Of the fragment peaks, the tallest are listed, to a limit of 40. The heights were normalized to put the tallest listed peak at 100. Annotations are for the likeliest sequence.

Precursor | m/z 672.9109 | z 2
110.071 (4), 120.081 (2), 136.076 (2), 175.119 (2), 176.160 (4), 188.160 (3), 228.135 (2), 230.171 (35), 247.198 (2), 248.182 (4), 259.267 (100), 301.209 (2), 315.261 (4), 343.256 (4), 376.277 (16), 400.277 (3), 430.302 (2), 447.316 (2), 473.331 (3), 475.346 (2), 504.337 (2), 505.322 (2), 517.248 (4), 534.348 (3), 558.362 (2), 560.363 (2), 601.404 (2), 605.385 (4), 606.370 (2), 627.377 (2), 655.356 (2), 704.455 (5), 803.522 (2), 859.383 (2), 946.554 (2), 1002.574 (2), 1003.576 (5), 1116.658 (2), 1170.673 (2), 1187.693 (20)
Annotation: cleaved tag 230.171, a1 315.261, b1 343.256, y1 376.277, b2 400.277, y2 505.322, y3 606.370, y7 1002.574
Proposed peptide: (tmt)-LGPELTEK(tmt) (high, 90%)
Mods: a TMT 6/10/11-plex tag on the N-terminus and a TMT 6/10/11-plex tag on K8; Chemical formula: C55[13C]8H107N11[15N]2O18; Calculated monoisotopic mass: 1343.8066 Da; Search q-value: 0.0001; Protein match: Uncharacterized protein YjcQ (yjcQ, O31639); Organism: Bacillus subtilis; Neutral mass: 1343.807 Da; Order not shown by the fragments: P3-L5

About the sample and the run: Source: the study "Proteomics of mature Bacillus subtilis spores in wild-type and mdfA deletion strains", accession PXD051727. organism=Bacillus subtilis PY79. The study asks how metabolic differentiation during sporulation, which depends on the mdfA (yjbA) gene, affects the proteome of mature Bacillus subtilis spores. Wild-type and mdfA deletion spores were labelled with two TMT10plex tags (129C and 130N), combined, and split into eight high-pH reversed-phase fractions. Sample conditions: strain: PY79; material: mature spores; extract: high pH reversed-phase peptide fraction; fraction: 3. Digestion: trypsin. Instrument = Orbitrap Fusion.